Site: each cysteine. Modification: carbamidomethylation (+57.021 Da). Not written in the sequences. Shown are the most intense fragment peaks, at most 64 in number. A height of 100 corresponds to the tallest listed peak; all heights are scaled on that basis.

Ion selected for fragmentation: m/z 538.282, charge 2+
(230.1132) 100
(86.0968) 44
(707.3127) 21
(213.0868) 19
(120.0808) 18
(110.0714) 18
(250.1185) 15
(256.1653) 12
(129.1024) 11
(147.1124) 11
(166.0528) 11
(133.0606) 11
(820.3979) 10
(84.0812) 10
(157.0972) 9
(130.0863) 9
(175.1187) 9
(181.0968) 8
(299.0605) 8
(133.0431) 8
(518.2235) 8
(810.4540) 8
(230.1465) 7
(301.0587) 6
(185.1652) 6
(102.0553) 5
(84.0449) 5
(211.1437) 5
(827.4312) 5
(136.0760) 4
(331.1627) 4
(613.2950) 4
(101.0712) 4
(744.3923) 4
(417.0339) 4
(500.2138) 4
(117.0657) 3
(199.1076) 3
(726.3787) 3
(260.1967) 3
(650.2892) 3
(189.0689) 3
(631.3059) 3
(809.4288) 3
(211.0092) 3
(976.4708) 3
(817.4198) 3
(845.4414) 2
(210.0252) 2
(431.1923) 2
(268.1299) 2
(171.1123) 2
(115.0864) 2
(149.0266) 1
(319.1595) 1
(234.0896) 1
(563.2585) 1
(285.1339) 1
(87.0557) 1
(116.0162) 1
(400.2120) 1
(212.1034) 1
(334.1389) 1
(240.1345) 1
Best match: VGVIGSICDR, secure, 99%
PTMs: only the fixed ones
Molecular formula: C44H78N14O15S
Calculated monoisotopic mass: 1074.5492 Da
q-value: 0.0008
Precursor neutral mass: 1074.549 Da
Peak identities: [(86.0968, "imm. L/I"), (707.3127, "y6"), (256.1653, "b3"), (129.1024, "a2"), (820.3979, "y7"), (157.0972, "b2"), (175.1187, "y1"), (133.0431, "imm. C(cam)"), (650.2892, "y5"), (563.2585, "y4")]

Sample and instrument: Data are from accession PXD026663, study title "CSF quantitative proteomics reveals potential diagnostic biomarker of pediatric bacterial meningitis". Taxonomy: Homo sapiens. Sample details: material: cerebrospinal fluid. Proteolytic enzyme: trypsin. MS used: Q Exactive. Charge deconvolution was applied to those fragments whose charge was readable.